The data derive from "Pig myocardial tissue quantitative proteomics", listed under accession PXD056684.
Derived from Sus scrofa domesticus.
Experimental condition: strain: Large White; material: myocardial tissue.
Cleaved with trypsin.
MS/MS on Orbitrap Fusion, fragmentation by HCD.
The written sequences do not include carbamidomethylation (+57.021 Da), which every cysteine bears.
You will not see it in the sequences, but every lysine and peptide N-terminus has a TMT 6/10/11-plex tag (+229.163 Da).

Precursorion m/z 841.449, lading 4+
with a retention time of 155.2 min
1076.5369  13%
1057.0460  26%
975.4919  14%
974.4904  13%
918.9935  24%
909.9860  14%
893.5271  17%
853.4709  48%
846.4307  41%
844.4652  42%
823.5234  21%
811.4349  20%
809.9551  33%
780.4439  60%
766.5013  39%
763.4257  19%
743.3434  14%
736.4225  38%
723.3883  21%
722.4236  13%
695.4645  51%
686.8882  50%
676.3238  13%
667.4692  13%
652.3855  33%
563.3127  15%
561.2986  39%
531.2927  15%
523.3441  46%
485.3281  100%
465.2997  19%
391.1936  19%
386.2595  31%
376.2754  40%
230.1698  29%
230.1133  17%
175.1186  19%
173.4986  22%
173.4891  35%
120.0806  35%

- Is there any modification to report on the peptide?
  No, there is none to report.

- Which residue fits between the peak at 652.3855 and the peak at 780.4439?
  Subtraction gives 128.0584, which matches the residue mass of glutamine (Q) (128.0586).

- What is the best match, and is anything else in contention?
  KRADGANSNVFSMFEQTQIQEFK
Match confidence: 99%

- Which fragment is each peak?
  780.4439	y4
686.8882	b9++
853.4709	b12++
523.3441	y2
844.4652	b12-H2O++
376.2754	y1
736.4225	b10++
120.0806	imm F
809.9551	b11++
652.3855	y3
230.1698	tag ion
1057.0460	b15++
918.9935	b13++
465.2997	b4++
230.1133	internal QT
893.5271	y5
909.9860	b13-H2O++